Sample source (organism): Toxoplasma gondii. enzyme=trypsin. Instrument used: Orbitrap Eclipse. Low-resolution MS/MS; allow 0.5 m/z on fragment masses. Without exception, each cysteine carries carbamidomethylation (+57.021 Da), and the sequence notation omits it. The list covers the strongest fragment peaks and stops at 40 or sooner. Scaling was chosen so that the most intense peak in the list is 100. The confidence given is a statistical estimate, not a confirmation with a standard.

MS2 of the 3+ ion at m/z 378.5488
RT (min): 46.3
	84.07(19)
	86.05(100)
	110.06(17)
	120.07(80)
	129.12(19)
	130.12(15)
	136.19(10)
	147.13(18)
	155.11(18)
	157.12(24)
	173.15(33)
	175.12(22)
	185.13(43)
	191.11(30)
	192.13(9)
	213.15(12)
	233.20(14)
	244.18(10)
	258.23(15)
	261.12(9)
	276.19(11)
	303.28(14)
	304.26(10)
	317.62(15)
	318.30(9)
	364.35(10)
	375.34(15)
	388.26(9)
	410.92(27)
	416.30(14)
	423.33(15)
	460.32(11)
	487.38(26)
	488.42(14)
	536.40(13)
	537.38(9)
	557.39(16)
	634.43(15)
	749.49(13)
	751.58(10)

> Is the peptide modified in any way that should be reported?
No reportable modification.

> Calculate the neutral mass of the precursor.
The calculation (m/z − 1.00728) × 3 returns 1132.625 Da.

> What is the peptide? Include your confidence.
* EALADFALKR, probability 0.99

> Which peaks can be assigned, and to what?
86.05: immonium L/I
120.07: immonium F
157.12: y1-H2O
173.15: a2
175.12: y1
244.18: y4^2
303.28: y2
317.62: y5^2
375.34: y6^2
410.92: y7^2
416.30: y3
487.38: y4
634.43: y5
749.49: y6